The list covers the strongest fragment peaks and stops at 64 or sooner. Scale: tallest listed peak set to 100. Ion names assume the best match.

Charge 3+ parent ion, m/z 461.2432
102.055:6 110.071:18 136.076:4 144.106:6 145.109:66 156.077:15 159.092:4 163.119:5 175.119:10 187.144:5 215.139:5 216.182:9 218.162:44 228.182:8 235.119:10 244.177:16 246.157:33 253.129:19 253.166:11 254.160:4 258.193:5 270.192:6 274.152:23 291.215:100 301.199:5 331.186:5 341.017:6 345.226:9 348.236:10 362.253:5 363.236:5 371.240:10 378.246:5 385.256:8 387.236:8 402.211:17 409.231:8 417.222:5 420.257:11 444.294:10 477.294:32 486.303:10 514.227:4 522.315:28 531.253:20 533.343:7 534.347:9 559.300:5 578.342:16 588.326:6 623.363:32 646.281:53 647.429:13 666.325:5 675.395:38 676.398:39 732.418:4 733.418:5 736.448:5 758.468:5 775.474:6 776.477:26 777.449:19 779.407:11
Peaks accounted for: 156.077: y1, 253.129: y2, 409.231: y3, 522.315: y4, 623.363: y5, 736.448: y6, 274.152: b1, 402.211: b2, 531.253: b3, 646.281: b4, 235.119: y2-H2O, 514.227: b3-NH3, 246.157: a1, 371.240: int(TLR), 102.055: immonium E, 110.071: immonium H, 145.109: cleaved tag
Shortlist:
#1 (+144.10)-EQEDLTLRPH [high]
Mods: an iTRAQ 4-plex tag on the N-terminus
Calculated monoisotopic mass: 1380.7119 Da
Mass error: -3.0 ppm
Explained intensity: 38%
Residues whose order the peaks leave open: none

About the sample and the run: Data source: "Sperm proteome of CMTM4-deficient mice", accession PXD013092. Source organism: Mus musculus. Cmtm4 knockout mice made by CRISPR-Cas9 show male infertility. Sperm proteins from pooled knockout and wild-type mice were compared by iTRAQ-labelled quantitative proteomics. Recorded for this sample: material: sperm; itraq mix: Cmtm4 knockout and wild type. Digest: trypsin. The data come from Q Exactive.